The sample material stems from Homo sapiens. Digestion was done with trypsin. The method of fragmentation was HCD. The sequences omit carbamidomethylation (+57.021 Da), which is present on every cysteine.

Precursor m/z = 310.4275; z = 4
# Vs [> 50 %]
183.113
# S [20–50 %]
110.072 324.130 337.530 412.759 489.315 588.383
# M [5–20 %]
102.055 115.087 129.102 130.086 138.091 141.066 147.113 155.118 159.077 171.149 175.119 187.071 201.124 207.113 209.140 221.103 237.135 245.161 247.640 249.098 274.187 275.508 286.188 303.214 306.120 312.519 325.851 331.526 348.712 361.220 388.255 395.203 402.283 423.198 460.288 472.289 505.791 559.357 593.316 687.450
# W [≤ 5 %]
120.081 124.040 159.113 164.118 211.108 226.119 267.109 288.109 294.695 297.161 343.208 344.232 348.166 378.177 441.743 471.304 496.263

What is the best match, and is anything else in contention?
EVGEHVVSVRK (99%)

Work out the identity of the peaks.
  147.113 y1 +K
  303.214 y2 +R
  402.283 y3 +V
  489.315 y4 +S
  245.161 y4^2+
  588.383 y5 +V
  294.695 y5^2+
  687.450 y6 +V
  344.232 y6^2+
  412.759 y7^2+ +H
  275.508 y7^3+
  505.791 y9^2+ +GE
  337.530 y9^3+
  129.102 y1-H2O
  130.086 y1-NH3
  286.188 y2-NH3
  471.304 y4-H2O
  472.289 y4-NH3
  211.108 b2-H2O
  102.055 a1
  201.124 a2
  306.120 int. GEH-H2O
  324.130 int. GEH
  343.208 int. SVR
  423.198 int. VGEH
  110.072 imm H

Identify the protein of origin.
Filamin-C (FLNC, Q14315), residues 2009 to 2019.

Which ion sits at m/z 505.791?
m/z 505.791 represents y9^2+, namely the last 9 residues (GEHVVSVRK), charge 2+.

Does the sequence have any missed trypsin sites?
The missed-cleavage count is 1, with no cut after R10.